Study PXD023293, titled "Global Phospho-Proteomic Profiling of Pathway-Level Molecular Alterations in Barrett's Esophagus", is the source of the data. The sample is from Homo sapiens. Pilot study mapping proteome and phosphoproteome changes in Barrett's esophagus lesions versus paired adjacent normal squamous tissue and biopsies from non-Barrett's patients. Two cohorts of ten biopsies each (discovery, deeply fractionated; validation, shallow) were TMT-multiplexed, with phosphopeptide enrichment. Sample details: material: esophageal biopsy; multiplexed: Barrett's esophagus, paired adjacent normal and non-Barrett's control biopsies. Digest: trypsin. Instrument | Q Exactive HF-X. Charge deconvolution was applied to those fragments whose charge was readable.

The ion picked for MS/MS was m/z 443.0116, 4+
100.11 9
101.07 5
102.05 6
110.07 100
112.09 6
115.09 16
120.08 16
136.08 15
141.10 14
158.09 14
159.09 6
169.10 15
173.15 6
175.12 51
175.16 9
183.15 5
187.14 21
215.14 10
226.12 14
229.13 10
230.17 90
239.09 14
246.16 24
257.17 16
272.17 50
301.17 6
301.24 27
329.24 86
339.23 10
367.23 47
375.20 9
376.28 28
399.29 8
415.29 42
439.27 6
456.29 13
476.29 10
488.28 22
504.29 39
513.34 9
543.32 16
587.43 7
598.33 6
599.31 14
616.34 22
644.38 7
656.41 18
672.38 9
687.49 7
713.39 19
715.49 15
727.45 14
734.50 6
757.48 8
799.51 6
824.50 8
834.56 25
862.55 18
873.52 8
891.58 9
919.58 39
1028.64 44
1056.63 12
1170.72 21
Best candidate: [+229.1629]-K[+229.1629]QFGHPQIEAR
Estimated confidence: very strong, 99%
Modified residues: a TMT 6/10/11-plex tag on the N-terminus and a TMT 6/10/11-plex tag on K1 | Elemental formula: C74[13C]8H131N21[15N]2O20 | Explained intensity: 47% | Bonds covered: 10 of 10 | Protein match: Spectrin beta chain, erythrocytic (SPTB, P11277) | Neutral mass: 1768.017 Da
What each peak is:
101.07  immonium Q
102.05  immonium E
110.07  immonium H
112.09  immonium R-NH3
120.08  immonium F
158.09  y1-NH3
175.12  y1
229.13  y2-NH3
230.17  whole tag
246.16  y2
375.20  y3
488.28  y4
587.43  b1
598.33  y5-H2O
599.31  y5-NH3
616.34  y5
687.49  a2
713.39  y6
715.49  b2
834.56  a3
862.55  b3
891.58  a4
919.58  b4
1028.64  a5
1056.63  b5